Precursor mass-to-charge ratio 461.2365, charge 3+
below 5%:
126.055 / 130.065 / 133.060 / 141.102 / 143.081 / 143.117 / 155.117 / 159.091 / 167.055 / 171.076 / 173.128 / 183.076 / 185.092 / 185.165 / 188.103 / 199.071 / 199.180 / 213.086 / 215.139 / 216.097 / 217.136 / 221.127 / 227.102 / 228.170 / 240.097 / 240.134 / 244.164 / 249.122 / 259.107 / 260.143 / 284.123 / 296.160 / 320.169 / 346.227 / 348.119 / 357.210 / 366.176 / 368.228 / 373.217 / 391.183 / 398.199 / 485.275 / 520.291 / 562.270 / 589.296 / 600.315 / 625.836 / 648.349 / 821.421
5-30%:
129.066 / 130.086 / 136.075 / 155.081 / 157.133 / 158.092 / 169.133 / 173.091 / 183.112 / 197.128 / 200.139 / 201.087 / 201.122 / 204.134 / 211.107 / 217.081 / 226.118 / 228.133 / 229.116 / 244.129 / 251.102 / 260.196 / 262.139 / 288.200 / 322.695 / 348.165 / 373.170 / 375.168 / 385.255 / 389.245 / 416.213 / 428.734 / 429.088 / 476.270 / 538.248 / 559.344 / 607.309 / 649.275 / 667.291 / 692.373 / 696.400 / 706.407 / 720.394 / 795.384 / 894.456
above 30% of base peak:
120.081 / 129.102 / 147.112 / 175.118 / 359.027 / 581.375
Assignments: 147.112 y1 +K | 262.139 y2 +D | 391.183 y3 +E | 538.248 y4 +F | 667.291 y5 +E | 795.384 y6 +K | 398.199 y6^2 | 894.456 y7 +V | 625.836 y10^2 +KDI | 260.143 b2 +MK | 375.168 b3 +D | 129.102 y1-H2O | 130.086 y1-NH3 | 244.129 y2-H2O | 373.170 y3-H2O | 649.275 y5-H2O | 357.210 int KDI | 120.081 immonium F
Possible peptides:
  MKDIVKEFEDK (almost certain)
PTMs: none | Calculated monoisotopic mass: 1380.6959 Da | Mass error: -5.9 ppm | Share of listed intensity explained: 33% | Bond coverage: 10 of 10 | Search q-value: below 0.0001 | Organism: Mus musculus | Measured neutral mass: 1380.688 Da | Residues whose order the peaks leave open: none

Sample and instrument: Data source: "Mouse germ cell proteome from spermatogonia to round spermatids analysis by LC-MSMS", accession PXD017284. This one is from Mus musculus. Experimental condition: material: male germ cells; fraction: fraction 1. Digestion: trypsin. Measured on Q Exactive HF (HCD).